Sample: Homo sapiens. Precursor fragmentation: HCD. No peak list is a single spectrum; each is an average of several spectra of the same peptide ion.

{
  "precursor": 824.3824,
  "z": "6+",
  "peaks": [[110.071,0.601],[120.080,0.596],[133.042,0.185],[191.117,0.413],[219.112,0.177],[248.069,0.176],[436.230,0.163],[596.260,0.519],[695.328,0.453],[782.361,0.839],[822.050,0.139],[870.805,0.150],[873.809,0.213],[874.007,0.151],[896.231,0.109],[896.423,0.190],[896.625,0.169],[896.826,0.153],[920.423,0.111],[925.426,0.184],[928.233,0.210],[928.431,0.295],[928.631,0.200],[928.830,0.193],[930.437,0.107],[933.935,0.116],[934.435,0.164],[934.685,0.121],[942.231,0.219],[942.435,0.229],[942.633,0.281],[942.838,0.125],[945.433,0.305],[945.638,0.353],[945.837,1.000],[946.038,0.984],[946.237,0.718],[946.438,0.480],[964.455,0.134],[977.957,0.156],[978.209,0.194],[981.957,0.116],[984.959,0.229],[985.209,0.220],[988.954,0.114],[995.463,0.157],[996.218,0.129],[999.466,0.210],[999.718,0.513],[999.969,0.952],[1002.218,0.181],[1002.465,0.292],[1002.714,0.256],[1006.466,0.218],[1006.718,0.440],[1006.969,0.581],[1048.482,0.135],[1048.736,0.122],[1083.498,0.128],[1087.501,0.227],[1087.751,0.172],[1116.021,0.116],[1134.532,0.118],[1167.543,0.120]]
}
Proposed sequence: AFSC(+57.02)ISAC(+57.02)GPRPGRC(+57.02)C(+57.02)ITAAPYRGISC(+57.02)YRGLTGGFGSHSVC(+57.02)GGFR, low
Marked peaks:
- y4, 436.230
- y5, 596.260
- y6, 695.328
- y7, 782.361
- b2, 219.112
- a2, 191.117
- imm. H, 110.071
- imm. F, 120.080
- imm. C(cam), 133.042